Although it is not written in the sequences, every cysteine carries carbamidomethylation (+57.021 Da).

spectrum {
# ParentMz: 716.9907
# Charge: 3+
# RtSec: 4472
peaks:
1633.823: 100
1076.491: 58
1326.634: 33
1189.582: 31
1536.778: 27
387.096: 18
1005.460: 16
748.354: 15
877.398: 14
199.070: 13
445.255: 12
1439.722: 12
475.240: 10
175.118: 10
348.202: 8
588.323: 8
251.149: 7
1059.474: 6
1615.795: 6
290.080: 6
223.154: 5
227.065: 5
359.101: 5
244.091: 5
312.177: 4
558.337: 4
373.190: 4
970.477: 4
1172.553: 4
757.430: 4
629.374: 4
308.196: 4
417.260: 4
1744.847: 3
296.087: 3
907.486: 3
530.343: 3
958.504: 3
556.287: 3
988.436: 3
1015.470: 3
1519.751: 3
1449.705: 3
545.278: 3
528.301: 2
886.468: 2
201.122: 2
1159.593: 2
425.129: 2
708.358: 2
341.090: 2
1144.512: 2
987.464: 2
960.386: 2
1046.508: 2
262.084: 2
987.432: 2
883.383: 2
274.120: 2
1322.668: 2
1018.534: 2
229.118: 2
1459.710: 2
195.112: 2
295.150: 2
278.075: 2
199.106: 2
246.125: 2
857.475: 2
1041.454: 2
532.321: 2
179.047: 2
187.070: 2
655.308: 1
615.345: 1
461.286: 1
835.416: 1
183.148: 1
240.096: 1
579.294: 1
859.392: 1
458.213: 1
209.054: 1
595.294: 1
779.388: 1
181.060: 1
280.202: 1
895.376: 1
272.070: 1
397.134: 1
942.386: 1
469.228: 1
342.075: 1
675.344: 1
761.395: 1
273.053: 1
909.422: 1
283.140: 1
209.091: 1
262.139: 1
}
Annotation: 175.118 y1, 195.112 internal-PP, 199.070 a2, 209.054 b2-H2O, 223.154 internal-LH-CO, 227.065 b2, 246.125 internal-CL-CO, 251.149 internal-LH, 262.084 internal-CE-CO, 272.070 internal-CE-H2O, 274.120 internal-CL, 290.080 internal-CE, 295.150 y2-NH3, 308.196 internal-PPL, 312.177 y2, 348.202 internal-PLH, 359.101 a3, 387.096 b3, 445.255 internal-PPLH, 458.213 y3-NH3, 461.286 internal-PLHI, 475.240 y3, 532.321 internal-PLHIA, 558.337 internal-PPLHI, 588.323 y4, 595.294 y9^2, 629.374 internal-PPLHIA, 655.308 y10-NH3^2, 748.354 y5, 859.392 y6-H2O, 877.398 y6, 960.386 b8, 988.436 y7-NH3, 1005.460 y7, 1059.474 y8-NH3, 1076.491 y8, 1144.512 b10, 1172.553 y9-NH3, 1189.582 y9, 1326.634 y10, 1439.722 y11, 1519.751 y12-NH3, 1536.778 y12, 1633.823 y13, 1744.847 y14-H2O
Putative peptide: (-17.03)-QDCEPPLHIAQECLYHR
Estimated probability: 0.99
Modifications: cyclisation to pyroglutamate on the N-terminus; Calculated mass: 2147.9517 Da; Matched intensity: 80%

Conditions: Sample conditions: organism: Cuerna striata; material: spermatostyles (pooled from several males); extract: SDS-PAGE gel slice, in-gel tryptic digest; fraction: gel slice 3. The digestion used trypsin. Acquisition was done on Orbitrap Fusion Lumos.